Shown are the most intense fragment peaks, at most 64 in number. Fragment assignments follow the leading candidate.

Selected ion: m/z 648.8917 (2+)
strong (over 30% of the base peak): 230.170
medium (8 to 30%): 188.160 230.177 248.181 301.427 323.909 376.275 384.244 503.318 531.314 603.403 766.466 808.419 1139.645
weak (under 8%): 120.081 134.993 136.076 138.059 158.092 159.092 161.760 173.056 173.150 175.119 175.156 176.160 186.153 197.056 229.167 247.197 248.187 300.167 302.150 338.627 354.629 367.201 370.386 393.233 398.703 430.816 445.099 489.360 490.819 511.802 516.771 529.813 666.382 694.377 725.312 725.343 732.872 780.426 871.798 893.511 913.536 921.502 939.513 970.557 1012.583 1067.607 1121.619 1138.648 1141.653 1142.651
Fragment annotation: 376.275 -> y1 +K[TMT6plex]; 489.360 -> y2 +L; 603.403 -> y3 +N; 766.466 -> y4 +Y; 913.536 -> y5 +F; 970.557 -> y6 +G; 384.244 -> b2 +[TMT6plex]-PG; 531.314 -> b3 +F; 694.377 -> b4 +Y; 808.419 -> b5 +N; 921.502 -> b6 +L; 503.318 -> a3; 666.382 -> a4; 780.426 -> a5; 893.511 -> a6; 120.081 -> imm(F); 136.076 -> imm(Y); 230.170 -> tag ion
Peptide call: [TMT6plex]-PGFYNLK[TMT6plex]
Estimated confidence: 99%
Modified residues: a TMT 6/10/11-plex tag on the N-terminus and a TMT 6/10/11-plex tag on K7; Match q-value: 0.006; From protein: Laminin subunit alpha-1 (Lama1, P19137); Protein positions: 494-500; Precursor neutral mass: 1295.769 Da

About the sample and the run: Organism of origin: Mus musculus. Sample details: run type: fraction series; material: hippocampus; time: 12 months of age; extract: RIPA-insoluble fraction (8 M urea, 2% SDS); tmt mix: wild type and N40K transgenic; fraction: 33. Proteolysis: trypsin. MS instrument: Q Exactive HF | fragmentation: HCD.